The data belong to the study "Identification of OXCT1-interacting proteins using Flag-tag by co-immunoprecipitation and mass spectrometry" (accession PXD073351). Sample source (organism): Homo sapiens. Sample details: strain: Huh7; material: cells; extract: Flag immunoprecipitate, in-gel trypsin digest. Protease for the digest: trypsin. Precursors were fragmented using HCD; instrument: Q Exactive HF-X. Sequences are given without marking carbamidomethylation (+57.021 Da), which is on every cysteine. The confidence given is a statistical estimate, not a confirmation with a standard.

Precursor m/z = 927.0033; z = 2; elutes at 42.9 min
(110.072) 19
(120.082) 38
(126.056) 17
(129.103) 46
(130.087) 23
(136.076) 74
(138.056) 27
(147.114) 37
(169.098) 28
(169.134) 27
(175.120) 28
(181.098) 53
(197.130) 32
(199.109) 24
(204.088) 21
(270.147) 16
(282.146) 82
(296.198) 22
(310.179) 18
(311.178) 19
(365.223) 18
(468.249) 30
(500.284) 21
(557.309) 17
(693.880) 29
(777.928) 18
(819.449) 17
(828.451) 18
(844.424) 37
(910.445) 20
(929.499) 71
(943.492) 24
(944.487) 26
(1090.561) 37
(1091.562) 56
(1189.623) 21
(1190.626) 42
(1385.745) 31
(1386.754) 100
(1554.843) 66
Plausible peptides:
* PTTPAPVVFVSAEQGGPAK - 90%
Modified residues: none; Intensity explained: 43%; Backbone bonds with an ion: 8 of 18; Protein: F-box only protein 46 (FBXO46, Q6PJ61); Order taken from the database: P1-T2, T3-A5, P6-V7, S11-E13, Q14-A18
Interpreted peaks: 147.114 [y1], 557.309 [y6], 844.424 [y9], 943.492 [y10], 1090.561 [y11], 1189.623 [y12], 1385.745 [y14], 199.109 [b2], 468.249 [b5], 129.103 [y1-18], 130.087 [y1-17], 181.098 [b2-18], 282.146 [b3-18], 270.147 [internal TPA], 296.198 [internal PVV], 365.223 [internal PAPV], 120.082 [immonium F], 944.487 [y10 M+1]